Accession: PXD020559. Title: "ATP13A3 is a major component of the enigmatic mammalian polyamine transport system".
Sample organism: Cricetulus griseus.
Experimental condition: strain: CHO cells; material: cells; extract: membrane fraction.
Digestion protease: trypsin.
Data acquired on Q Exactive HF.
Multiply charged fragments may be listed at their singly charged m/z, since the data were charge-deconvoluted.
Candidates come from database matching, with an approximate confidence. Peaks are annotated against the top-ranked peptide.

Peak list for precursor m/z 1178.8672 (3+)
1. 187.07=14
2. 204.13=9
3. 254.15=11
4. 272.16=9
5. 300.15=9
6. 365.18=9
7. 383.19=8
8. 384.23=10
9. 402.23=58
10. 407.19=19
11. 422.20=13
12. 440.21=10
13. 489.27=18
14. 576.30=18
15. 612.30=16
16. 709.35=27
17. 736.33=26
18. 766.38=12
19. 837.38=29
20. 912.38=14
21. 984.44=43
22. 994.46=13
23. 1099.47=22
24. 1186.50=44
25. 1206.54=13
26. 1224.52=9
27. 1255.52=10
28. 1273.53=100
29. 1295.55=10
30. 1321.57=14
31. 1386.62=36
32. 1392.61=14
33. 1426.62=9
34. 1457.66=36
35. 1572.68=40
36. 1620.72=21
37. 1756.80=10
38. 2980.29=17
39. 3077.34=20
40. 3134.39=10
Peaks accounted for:
* 204.13 = y2
* 402.23 = y4
* 489.27 = y5
* 576.30 = y6
* 736.33 = y7
* 837.38 = y8
* 984.44 = y9
* 1099.47 = y10
* 1186.50 = y11
* 1273.53 = y12
* 1386.62 = y13
* 1457.66 = y14
* 1572.68 = y15
* 1756.80 = y17
* 2980.29 = y29
* 3077.34 = y30
* 3134.39 = y31
* 187.07 = b2
* 300.15 = b3
* 384.23 = y4-H2O
* 1255.52 = y12-H2O
* 383.19 = b4-H2O
* 440.21 = b5-H2O
* 272.16 = a3
* 407.19 = int(PPPD)
* 612.30 = int(PPDSSK)
Candidate peptides:
- EGITGPPPDSSKPMGPDDAIDALSSDFTC(+57.02)SSPTGK 99%
Chemical formula: C148H232N38O58S2
Calculated monoisotopic mass: 3533.5814 Da
Cleavages seen: 19 of 34
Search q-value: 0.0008
Observed mass: 3533.580 Da
Order not shown by the fragments: E1-G2, P7-D18, A19-I20, P32-T33, G34-K35